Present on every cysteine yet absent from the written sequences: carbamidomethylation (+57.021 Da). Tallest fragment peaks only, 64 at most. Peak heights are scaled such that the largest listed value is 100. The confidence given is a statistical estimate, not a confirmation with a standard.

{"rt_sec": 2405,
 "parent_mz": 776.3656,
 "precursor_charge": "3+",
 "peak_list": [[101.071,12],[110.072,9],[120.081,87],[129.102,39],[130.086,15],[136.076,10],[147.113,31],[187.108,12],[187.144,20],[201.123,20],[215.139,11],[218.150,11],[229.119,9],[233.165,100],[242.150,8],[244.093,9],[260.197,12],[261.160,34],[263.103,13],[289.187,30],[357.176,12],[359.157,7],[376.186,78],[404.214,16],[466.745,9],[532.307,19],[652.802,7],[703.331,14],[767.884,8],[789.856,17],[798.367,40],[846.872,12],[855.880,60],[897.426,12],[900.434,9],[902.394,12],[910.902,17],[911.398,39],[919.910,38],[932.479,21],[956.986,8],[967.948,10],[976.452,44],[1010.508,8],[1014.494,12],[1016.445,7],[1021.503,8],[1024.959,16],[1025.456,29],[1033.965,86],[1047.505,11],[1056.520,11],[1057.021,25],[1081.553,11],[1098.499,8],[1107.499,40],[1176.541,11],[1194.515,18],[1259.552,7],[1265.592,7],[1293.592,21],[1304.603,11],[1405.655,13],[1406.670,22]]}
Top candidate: IFDLQDW(+3.99)TQEDERDKDAAK
Chance of being right: 90%
Mods: oxidation to kynurenine on W7 | Elemental formula: C99H151N27O38 | Mass error: +1.6 ppm | Explained intensity: 79% | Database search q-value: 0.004 | Protein match: Succinate--CoA ligase [ADP-forming] subunit beta, mitochondrial (SUCLA2, Q9P2R7) | Location: 288-306 | Organism: Homo sapiens | Measured neutral mass: 2326.075 Da
Matched peaks:
immonium Q 101.07
immonium F 120.08
y1-H2O 129.10
y1-NH3 130.09
y1 147.11
y2-NH3 201.12
y2 218.15
int(DL) 229.12
a2 233.17
int(LQ) 242.15
int(QD) 244.09
b2 261.16
int(FD) 263.10
y3 289.19
int(DLQ) 357.18
int(TQE) 359.16
b3 376.19
y4 404.21
y8++ 466.75
y5 532.31
y11++ 652.80
y12++ 703.33
y13-NH3++ 789.86
y13++ 798.37
y14-H2O++ 846.87
y14++ 855.88
y15-H2O++ 910.90
y15-NH3++ 911.40
y15++ 919.91
y8 932.48
y16++ 976.45
y17-H2O++ 1024.96
y17-NH3++ 1025.46
y17++ 1033.97
y9 1047.51
y18-H2O++ 1098.50
y18++ 1107.50
y10 1176.54
y11 1304.60
y12 1405.66

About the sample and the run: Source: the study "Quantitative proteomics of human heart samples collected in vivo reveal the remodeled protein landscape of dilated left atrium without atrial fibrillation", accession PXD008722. Sample: Homo sapiens. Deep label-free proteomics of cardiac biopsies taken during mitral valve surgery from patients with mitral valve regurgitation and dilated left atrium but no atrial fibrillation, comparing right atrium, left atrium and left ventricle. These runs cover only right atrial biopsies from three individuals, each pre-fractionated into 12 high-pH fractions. The sample: material: right atrium biopsy; clinical group: mitral valve regurgitation; fraction: 10. Digested with trypsin. Instrument: Q Exactive; fragmentation: HCD.